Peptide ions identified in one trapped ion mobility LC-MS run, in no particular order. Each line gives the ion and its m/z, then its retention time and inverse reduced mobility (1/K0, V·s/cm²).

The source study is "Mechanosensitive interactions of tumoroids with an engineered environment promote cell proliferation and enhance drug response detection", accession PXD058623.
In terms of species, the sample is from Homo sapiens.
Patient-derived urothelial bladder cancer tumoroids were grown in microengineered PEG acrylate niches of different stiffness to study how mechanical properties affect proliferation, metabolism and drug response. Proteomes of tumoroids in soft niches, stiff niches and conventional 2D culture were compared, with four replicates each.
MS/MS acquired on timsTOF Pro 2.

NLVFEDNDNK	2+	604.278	17.0	0.876
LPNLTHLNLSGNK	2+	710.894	23.8	0.972
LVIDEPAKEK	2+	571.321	9.2	0.894
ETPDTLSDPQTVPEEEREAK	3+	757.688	13.5	0.932
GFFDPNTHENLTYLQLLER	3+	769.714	37.8	0.887
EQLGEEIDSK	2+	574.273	10.7	0.864
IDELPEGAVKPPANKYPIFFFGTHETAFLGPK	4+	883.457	35.4	1.054
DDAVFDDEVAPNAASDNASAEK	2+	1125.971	21.3	1.163
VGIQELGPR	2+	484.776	17.9	0.776
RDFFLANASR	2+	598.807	18.9	0.898
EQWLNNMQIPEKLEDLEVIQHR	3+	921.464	35.8	1.068
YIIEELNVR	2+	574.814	27.6	0.871
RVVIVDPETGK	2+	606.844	11.4	0.893
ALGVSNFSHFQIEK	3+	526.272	26.2	0.787
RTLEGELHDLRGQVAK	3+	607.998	18.5	0.841
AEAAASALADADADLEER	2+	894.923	25.7	1.067
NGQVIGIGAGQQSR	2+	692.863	12.8	0.939
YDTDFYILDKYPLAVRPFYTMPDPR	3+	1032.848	39.3	1.139
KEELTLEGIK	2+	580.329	18.3	0.870
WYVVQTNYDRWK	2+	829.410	25.1	1.063
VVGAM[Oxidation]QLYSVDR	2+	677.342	19.4	0.924
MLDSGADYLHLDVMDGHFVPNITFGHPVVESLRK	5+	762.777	36.6	0.954
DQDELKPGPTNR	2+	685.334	6.2	0.923
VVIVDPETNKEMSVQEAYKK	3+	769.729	18.8	0.980
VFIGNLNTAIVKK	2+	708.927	24.9	1.021
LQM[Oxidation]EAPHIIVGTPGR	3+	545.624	18.4	0.835
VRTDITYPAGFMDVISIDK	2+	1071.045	36.5	1.191
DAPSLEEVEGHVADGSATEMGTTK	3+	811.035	25.3	1.020